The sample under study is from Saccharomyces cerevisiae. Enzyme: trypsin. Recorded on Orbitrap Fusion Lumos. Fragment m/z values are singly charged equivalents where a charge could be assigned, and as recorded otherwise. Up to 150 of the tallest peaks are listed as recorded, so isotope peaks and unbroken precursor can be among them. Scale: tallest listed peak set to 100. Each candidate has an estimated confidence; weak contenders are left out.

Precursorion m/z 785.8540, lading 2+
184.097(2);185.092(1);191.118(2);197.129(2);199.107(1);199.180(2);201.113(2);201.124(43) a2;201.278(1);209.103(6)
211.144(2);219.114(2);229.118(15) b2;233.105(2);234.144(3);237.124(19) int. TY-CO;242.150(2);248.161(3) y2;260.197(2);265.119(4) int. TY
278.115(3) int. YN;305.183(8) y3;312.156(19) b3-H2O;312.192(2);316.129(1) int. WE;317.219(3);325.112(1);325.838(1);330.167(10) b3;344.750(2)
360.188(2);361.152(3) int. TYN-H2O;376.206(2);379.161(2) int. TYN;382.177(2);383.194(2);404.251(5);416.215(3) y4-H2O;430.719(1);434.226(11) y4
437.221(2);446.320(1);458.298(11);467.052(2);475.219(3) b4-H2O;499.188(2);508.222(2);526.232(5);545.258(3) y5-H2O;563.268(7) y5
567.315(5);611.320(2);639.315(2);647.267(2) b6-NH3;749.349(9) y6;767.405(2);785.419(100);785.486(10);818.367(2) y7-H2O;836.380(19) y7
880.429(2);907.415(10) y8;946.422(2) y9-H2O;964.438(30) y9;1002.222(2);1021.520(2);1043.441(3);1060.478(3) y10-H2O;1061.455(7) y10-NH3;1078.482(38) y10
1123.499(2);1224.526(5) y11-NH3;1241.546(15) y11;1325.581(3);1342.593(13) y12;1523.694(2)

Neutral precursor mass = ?
The value is 1569.693 Da, the product of (m/z − 1.00728) and 2.

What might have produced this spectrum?
DITYNGASWEEGTK
Confidence: confident, 99%